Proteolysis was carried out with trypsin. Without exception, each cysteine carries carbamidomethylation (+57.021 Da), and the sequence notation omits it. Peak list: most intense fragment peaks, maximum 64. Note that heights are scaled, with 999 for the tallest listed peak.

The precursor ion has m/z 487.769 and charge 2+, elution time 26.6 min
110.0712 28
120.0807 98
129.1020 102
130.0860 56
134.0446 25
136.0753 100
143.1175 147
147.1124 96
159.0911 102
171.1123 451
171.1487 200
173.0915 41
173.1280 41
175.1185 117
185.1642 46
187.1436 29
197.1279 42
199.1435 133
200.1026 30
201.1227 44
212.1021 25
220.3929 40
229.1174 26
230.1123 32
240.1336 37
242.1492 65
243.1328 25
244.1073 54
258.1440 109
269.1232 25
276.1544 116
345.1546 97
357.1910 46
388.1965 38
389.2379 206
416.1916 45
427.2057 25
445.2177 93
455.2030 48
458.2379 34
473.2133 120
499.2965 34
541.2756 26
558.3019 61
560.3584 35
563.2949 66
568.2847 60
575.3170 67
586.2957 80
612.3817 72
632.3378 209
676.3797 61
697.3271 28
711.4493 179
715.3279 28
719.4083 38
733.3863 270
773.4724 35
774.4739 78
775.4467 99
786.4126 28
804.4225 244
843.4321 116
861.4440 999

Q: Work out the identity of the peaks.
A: 147.1124 [y(1)]; 276.1544 [y(2)]; 389.2379 [y(3)]; 575.3170 [y(4)]; 632.3378 [y(5)]; 733.3863 [y(6)]; 804.4225 [y(7)]; 861.4440 [y(8)]; 171.1123 [b(2)]; 242.1492 [b(3)]; 586.2957 [b(6)]; 129.1020 [y(1)-H2O]; 130.0860 [y(1)-NH3]; 258.1440 [y(2)-H2O]; 786.4126 [y(7)-H2O]; 843.4321 [y(8)-H2O]; 568.2847 [b(6)-H2O]; 143.1175 [a(2)]; 558.3019 [a(6)]; 173.0915 [internal AT]; 212.1021 [internal GAT-H2O]; 230.1123 [internal GAT]; 243.1328 [internal IE]; 244.1073 [internal GW]; 345.1546 [internal TGW]; 357.1910 [internal GWI]; 416.1916 [internal ATGW]; 458.2379 [internal TGWI]; 159.0911 [W immonium]

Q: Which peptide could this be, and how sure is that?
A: IGATGWIEK
Estimated confidence: 99%

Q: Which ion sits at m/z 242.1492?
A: The signal at m/z 242.1492 corresponds to b(3), namely the first 3 residues (IGA), charge 1+.